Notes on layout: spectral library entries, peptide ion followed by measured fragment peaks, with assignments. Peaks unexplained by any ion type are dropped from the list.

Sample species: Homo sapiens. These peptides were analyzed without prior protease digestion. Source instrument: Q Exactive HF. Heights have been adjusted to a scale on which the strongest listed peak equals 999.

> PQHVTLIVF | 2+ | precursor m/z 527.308
- 74.060  50 immonium T
- 84.045  39 immonium Q-17
- 86.097  999 immonium L/I
- 110.071  90 immonium H
- 120.081  440 immonium F
- 166.086  279 y1
- 187.143  50 int(TL-28)
- 215.138  36 int(TL)
- 265.154  92 y2
- 273.144  29 b5-18(2+)
- 282.149  44 b5(2+)
- 363.179  39 b3
- 462.242  53 b4
- 545.280  51 b5-18
- 563.288  65 b5
- 648.381  37 a6
- 658.367  110 b6-18
- 676.371  167 b6
- 677.384  40 b6 iso1
- 789.455  51 b7
Match probability: 0.99